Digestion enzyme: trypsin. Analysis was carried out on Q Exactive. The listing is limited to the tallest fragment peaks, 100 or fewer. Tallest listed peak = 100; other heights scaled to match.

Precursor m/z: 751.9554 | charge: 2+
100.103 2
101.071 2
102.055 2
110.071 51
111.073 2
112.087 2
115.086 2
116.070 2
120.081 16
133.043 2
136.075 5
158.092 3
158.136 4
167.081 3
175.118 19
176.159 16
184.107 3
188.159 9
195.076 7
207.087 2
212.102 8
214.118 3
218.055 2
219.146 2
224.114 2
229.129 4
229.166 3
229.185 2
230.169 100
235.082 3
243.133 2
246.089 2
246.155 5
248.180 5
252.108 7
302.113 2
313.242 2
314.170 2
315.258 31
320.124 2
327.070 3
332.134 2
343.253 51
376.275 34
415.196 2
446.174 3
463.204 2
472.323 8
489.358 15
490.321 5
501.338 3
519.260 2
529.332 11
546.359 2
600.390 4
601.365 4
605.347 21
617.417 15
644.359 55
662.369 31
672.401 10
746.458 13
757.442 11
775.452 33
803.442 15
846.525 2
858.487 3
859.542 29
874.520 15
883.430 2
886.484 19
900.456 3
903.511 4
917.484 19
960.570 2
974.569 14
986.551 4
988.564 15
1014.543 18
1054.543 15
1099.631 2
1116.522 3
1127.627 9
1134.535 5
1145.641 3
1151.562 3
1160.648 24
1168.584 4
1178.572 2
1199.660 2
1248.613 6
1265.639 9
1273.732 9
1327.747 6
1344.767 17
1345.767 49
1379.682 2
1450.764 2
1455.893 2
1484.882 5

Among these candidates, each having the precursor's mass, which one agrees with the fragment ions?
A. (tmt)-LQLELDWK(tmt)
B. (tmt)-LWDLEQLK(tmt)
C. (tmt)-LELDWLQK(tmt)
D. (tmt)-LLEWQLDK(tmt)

Option: B; peptide: (tmt)-LWDLEQLK(tmt).

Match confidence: 99%
Peak labels:
| m/z | ion |
|---|---|
| 101.071 | imm Q |
| 102.055 | imm E |
| 230.169 | whole tag |
| 315.258 | a1+ |
| 343.253 | b1+ |
| 376.275 | y1+ |
| 415.196 | int(WDL) |
| 489.358 | y2+ |
| 501.338 | a2+ |
| 529.332 | b2+ |
| 600.390 | y3-NH3+ |
| 617.417 | y3+ |
| 644.359 | b3+ |
| 746.458 | y4+ |
| 757.442 | b4+ |
| 858.487 | a5+ |
| 859.542 | y5+ |
| 886.484 | b5+ |
| 974.569 | y6+ |
| 986.551 | a6+ |
| 1014.543 | b6+ |
| 1099.631 | a7+ |
| 1127.627 | b7+ |
| 1160.648 | y7+ |